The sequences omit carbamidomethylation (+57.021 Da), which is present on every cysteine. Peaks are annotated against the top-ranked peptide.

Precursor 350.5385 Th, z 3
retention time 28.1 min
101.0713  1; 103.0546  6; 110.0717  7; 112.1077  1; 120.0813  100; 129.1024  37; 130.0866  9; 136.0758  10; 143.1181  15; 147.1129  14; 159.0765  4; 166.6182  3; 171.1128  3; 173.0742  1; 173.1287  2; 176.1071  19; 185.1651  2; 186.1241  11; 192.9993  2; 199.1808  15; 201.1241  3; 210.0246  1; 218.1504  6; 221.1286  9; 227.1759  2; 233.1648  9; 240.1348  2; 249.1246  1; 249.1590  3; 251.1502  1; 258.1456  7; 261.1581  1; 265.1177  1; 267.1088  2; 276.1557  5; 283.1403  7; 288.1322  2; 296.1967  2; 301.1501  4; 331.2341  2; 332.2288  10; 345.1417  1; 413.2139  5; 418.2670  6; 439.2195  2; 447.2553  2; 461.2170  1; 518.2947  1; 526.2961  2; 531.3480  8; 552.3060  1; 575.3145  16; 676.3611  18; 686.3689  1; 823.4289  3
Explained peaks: 147.1129 -> y1 +K | 332.2288 -> y3 +GK | 166.6182 -> y3++ | 447.2553 -> y4 +D | 518.2947 -> y5 +A | 575.3145 -> y6 +G | 676.3611 -> y7 +T | 823.4289 -> y8 +F | 227.1759 -> b2 +II | 129.1024 -> y1-H2O | 130.0866 -> y1-NH3 | 199.1808 -> a2 | 159.0765 -> internal TG | 186.1241 -> internal GK | 221.1286 -> internal FT-CO | 233.1648 -> internal IF-CO | 249.1246 -> internal FT | 261.1581 -> internal IF | 301.1501 -> internal DGK | 345.1417 -> internal TGAD | 120.0813 -> immonium F
Best hit: IIFTGADGKK (prob. 0.99)
Modified residues: none; Chemical formula: C48H80N12O14; Precursor error: +1.9 ppm; From protein: Peptidase S9 prolyl oligopeptidase (TPE_0725, S6A342); Location: 256-265; Observed mass: 1048.594 Da

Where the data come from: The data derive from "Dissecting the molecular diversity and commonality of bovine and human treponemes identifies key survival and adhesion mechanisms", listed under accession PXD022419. Protease: trypsin. Recorded on Q Exactive.